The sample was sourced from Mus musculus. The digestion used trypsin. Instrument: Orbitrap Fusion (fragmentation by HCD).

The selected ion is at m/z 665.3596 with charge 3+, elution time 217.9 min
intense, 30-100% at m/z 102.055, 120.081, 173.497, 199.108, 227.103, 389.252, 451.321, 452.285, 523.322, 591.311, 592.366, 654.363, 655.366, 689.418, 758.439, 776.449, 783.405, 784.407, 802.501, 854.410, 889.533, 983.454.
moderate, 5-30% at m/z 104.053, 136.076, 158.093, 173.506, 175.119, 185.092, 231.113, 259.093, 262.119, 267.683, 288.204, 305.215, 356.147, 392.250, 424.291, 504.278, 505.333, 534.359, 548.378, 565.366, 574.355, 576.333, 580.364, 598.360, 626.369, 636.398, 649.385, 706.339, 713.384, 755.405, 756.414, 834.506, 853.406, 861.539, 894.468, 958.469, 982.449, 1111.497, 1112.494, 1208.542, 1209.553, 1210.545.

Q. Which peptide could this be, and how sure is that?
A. {"[+304.2071]-SISPSIFGGMDM[+15.9949]K[+304.2071]": "99%"}

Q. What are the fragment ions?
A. 104.053: immonium M, 120.081: immonium F, 262.119: int(FGG), 305.215: whole tag, 392.250: b(1)+, 451.321: y(1)+, 505.333: b(2)+, 534.359: y(2)-CH4SO+, 574.355: b(3)-H2O+, 592.366: b(3)+, 598.360: y(2)+, 649.385: y(3)-CH4SO+, 689.418: b(4)+, 713.384: y(3)+, 758.439: b(5)-H2O+, 776.449: b(5)+, 861.539: a(6)+, 889.533: b(6)+, 894.468: y(6)-CH4SO+, 958.469: y(6)+
Likely co-fragmented peptide: [+304.2071]-FAMEPEEFDSDTLR (3+, m/z 664.32): 175.119: y(1)+, 288.204: y(2)+, 389.252: y(3)+, 504.278: y(4)+, 523.322: b(2)+, 591.311: y(5)+, 654.363: b(3)+, 706.339: y(6)+, 783.405: b(4)+, 853.406: y(7)+, 982.449: y(8)+, 1111.497: y(9)+, 1208.542: y(10)+